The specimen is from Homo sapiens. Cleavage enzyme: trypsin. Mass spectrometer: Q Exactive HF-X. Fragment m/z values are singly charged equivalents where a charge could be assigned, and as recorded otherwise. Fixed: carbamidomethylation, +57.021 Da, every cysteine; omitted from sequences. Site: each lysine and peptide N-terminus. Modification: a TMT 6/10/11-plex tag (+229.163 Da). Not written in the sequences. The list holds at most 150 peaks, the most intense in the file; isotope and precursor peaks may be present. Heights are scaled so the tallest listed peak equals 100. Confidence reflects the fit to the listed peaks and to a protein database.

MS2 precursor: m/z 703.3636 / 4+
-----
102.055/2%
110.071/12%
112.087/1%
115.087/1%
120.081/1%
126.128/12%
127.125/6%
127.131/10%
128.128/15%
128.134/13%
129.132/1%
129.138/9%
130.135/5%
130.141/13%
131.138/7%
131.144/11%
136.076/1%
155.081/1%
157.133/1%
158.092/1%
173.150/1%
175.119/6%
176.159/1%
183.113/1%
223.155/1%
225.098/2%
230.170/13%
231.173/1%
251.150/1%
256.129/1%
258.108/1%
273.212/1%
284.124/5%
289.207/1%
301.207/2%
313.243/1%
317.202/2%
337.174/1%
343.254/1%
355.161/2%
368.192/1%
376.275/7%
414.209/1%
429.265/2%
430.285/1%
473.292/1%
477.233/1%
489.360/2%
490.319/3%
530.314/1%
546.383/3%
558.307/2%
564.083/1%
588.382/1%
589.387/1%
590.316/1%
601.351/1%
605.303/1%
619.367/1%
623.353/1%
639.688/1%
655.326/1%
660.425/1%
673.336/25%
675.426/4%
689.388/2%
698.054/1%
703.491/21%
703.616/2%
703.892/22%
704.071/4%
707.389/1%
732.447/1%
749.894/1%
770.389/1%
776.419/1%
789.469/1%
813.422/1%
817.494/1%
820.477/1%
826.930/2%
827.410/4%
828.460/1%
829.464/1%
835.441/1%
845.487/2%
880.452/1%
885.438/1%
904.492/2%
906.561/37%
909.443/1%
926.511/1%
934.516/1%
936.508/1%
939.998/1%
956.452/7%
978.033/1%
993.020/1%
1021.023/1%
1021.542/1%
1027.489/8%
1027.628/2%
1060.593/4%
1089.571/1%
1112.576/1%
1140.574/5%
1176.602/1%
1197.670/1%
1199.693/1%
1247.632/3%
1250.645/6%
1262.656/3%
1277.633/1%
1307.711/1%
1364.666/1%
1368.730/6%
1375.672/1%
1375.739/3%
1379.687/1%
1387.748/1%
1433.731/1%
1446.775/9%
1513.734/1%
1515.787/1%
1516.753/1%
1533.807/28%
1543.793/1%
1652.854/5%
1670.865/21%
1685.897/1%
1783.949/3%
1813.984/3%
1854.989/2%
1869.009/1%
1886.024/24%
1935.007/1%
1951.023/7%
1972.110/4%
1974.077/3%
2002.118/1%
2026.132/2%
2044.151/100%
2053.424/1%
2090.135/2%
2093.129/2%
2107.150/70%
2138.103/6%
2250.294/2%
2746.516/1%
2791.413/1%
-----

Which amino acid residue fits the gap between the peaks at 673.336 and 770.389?
Observed difference: 97.053. Matching residue: proline (P). Residue mass: 97.053.

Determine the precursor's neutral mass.
That works out to 2809.425 Da: (m/z − 1.00728) × 4.

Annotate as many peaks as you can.
376.275 -> y_1 +K, 490.319 -> y_2 +N, 589.387 -> y_3 +V, 660.425 -> y_4 +A, 789.469 -> y_5 +E, 904.492 -> y_6 +D, 1060.593 -> y_7 +R, 1262.656 -> y_9 +SD, 1375.739 -> y_10 +L, 1446.775 -> y_11 +A, 1533.807 -> y_12 +S, 1670.865 -> y_13 +H, 1783.949 -> y_14 +L, 1854.989 -> y_15 +A, 1021.023 -> y_17^2 +GE, 2138.103 -> y_18 +P, 301.207 -> b_1 +A, 429.265 -> b_2 +Q, 558.307 -> b_3 +E, 673.336 -> b_4 +D, 770.389 -> b_5 +P, 827.410 -> b_6 +G, 956.452 -> b_7 +E, 1027.489 -> b_8 +A, 1140.574 -> b_9 +L, 1277.633 -> b_10 +H, 1364.666 -> b_11 +S, 473.292 -> y_2-17, 1515.787 -> y_12-18, 1652.854 -> y_13-18, 826.930 -> y_13-18^2, 655.326 -> b_4-18, 273.212 -> a_1, 530.314 -> a_3, 1112.576 -> a_9, 258.108 -> internal GEA, 284.124 -> internal PGE, 355.161 -> internal PGEA, 605.303 -> internal PGEALH, 102.055 -> Imm-E, 110.071 -> Imm-H, 112.087 -> Imm-R-17, 230.170 -> intact tag, 126.128 -> reporter ion, 127.125 -> reporter ion, 127.131 -> reporter ion, 128.128 -> reporter ion, 128.134 -> reporter ion, 129.132 -> reporter ion, 129.138 -> reporter ion, 130.135 -> reporter ion, 130.141 -> reporter ion, 131.138 -> reporter ion, 131.144 -> reporter ion, 231.173 -> intact tag iso1

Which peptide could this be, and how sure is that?
AQEDPGEALHSALSDRDEAVNK
Certainty: near certain

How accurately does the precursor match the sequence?
Against the calculated m/z of 703.3635, the error is +0.2 ppm.

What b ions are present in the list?
b1, b2, b3, b4, b5, b6, b7, b8, b9, b10 and b11.